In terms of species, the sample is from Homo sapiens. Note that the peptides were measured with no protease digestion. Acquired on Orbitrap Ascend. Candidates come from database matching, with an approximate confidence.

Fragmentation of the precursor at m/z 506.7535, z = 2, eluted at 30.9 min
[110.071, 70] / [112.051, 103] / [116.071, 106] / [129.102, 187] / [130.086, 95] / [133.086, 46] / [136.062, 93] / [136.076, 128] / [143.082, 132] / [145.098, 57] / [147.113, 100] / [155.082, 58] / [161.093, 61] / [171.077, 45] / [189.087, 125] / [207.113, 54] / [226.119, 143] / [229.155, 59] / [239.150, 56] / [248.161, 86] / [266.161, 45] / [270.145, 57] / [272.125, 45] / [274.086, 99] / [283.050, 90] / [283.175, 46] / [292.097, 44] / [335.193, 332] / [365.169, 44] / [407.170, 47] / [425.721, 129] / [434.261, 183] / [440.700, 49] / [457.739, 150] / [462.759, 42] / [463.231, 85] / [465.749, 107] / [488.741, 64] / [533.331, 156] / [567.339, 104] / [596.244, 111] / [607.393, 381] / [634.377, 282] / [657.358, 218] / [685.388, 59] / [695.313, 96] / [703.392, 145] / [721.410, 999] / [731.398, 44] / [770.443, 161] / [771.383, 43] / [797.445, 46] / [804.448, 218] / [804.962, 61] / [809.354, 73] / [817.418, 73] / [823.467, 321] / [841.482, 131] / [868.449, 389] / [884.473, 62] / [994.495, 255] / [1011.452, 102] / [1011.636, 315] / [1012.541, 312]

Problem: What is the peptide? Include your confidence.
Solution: GSM(ox)STVVSTK
Reliability: 99%

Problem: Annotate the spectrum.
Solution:
129.102  y1-H2O
130.086  y1-NH3
147.113  y1
248.161  y2
274.086  b3-H2O
292.097  b3
335.193  y3
425.721  y8-H2O++
434.261  y4
533.331  y5
634.377  y6
721.410  y7
804.448  y8-CH4SO
868.449  y8

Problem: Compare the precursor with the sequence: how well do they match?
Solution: With a calculated m/z of 506.7526, the error comes to +1.8 ppm.

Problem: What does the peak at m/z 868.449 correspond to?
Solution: The ion y8 accounts for m/z 868.449: the last 8 residues (MSTVVSTK), charge 1+.

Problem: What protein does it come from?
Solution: Rapamycin-insensitive companion of mTOR (RICTOR, Q6R327), residues 1253 to 1262.

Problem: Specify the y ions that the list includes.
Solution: y1, y2, y3, y4, y5, y6, y7 and y8.